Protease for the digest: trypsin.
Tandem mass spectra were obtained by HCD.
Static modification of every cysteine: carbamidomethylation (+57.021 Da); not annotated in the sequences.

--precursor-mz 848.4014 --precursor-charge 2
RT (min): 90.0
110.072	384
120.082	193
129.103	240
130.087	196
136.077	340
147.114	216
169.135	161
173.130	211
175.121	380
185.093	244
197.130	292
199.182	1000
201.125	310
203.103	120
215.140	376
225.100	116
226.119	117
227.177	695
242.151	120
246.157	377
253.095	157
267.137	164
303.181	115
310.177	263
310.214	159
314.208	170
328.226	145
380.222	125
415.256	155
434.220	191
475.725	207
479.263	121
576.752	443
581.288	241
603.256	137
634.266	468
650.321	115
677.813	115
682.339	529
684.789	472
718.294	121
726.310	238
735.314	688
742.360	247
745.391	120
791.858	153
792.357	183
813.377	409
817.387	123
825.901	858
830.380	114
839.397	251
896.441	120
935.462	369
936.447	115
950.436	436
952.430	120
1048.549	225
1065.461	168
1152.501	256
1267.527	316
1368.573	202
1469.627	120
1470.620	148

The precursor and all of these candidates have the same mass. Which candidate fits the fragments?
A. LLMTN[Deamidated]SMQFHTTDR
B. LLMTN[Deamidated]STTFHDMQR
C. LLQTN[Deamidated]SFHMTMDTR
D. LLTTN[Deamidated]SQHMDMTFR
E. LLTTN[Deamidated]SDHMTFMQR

Choose E, LLTTN[Deamidated]SDHMTFMQR. Matched b and y ion counts: 6 for A, 7 for B, 5 for C, 14 for D and 20 for E.

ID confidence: secure, 99%
Marked peaks:
  110.072 immonium H
  120.082 immonium F
  175.121 y1
  185.093 TT-H2O internal
  197.130 LT-H2O internal
  199.182 a2
  203.103 TT internal
  215.140 LT internal
  225.100 DH-CO internal
  227.177 b2
  253.095 DH internal
  303.181 y2
  310.214 b3-H2O
  328.226 b3
  434.220 y3
  475.725 y7++
  576.752 y9++
  581.288 y4
  634.266 y10++
  682.339 y5
  684.789 y11++
  726.310 y12-H2O++
  735.314 y12++
  791.858 y13++
  792.357 y13++ 13C
  813.377 y6
  839.397 prec-H2O++
  950.436 y7
  1065.461 y8
  1152.501 y9
  1267.527 y10
  1368.573 y11
  1469.627 y12
  1470.620 y12 13C